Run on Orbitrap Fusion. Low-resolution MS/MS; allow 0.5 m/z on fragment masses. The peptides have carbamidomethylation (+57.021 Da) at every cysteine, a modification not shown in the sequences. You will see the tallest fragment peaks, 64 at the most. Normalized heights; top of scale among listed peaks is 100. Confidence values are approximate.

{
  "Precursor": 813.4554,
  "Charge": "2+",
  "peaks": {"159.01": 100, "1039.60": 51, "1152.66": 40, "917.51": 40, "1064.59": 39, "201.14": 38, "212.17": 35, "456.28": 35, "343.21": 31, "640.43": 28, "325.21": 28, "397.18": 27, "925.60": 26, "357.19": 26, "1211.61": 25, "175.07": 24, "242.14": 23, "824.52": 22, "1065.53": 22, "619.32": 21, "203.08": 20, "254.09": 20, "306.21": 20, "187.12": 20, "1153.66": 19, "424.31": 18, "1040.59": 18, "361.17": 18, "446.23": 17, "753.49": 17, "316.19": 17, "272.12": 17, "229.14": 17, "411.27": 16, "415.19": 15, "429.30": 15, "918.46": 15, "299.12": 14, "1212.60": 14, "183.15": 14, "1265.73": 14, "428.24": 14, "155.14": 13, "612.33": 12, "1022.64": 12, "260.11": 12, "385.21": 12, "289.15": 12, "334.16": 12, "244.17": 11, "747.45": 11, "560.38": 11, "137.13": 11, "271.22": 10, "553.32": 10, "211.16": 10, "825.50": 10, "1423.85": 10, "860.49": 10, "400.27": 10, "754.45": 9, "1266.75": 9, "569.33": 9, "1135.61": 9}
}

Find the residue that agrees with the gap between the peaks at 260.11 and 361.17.
With a residue mass of 101.05, threonine (T) matches the gap of 101.06.

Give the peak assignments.
155.14 y1 +K[+8.0142] | 212.17 y2 +G | 325.21 y3 +I | 424.31 y4 +V | 553.32 y5 +E | 640.43 y6 +S | 753.49 y7 +I | 824.52 y8 +A | 925.60 y9 +T | 1039.60 y10 +N | 1152.66 y11 +L | 1265.73 y12 +L | 1423.85 y14 +GT | 203.08 b2 +AM | 260.11 b3 +G | 361.17 b4 +T | 137.13 y1-H2O | 242.14 b3-H2O | 343.21 b4-H2O | 456.28 b5-H2O | 569.33 b6-H2O | 175.07 a2 | 446.23 a5 | 754.45 y7 M+1 | 825.50 y8 M+1 | 1040.59 y10 M+1 | 1153.66 y11 M+1 | 1266.75 y12 M+1

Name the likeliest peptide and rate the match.
1) AMGTLLNTAISEVIGK[+8.0142]: high, 99%